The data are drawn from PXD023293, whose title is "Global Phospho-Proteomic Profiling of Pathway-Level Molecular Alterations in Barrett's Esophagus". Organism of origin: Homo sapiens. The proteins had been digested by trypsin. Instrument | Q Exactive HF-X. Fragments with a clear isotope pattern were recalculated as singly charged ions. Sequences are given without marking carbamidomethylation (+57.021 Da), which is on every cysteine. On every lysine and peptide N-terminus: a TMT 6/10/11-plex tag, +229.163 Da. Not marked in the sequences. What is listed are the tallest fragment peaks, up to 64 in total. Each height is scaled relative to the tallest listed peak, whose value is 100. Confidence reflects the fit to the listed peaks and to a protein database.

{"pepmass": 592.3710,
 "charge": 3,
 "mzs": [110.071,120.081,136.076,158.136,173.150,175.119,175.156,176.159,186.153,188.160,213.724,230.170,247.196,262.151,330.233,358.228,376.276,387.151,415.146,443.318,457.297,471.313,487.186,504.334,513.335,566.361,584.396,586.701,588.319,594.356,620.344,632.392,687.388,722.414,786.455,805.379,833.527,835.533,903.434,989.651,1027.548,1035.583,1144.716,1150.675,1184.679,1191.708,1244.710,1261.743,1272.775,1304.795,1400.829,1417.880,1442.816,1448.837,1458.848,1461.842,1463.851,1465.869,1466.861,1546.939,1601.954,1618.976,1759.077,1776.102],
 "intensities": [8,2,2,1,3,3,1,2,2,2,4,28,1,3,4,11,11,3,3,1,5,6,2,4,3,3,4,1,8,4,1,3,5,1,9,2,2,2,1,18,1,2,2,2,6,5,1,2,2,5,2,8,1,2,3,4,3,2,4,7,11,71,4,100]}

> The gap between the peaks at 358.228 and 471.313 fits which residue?
The interval measures 113.085 and matches leucine or isoleucine (L/I), residue mass 113.084.

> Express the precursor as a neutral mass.
1774.091 Da; that is (m/z − 1.00728) times 3.

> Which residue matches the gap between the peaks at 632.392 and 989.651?
The residue matching the gap of 357.259 is lysine (K) with a TMT 6/10/11-plex tag, residue mass 357.258.

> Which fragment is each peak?
y1 +K	376.28
y2 +Q	504.33
y3 +Q	632.39
y4 +K	989.65
y6 +SD	1191.71
y7 +L	1304.80
y8 +L	1417.88
b1 +Q	358.23
b2 +L	471.31
b3 +L	584.40
b5 +SD	786.46
a1	330.23
a2	443.32
parent-NH3+++	586.70
cleaved tag	230.17

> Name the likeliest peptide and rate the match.
QLLSDKQQK
ID confidence: 99%
Not ruled out: none

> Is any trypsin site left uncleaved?
Count: 1. Location: after K6.

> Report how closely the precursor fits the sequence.
The m/z should be 592.3713 in theory, so the error is -0.5 ppm.

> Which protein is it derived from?
Ras GTPase-activating-like protein IQGAP1 (IQGAP1, P46940), residues 349 to 357.

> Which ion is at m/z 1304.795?
At m/z 1304.795: y7, corresponding to the last 7 residues (LSDKQQK), charge 1+.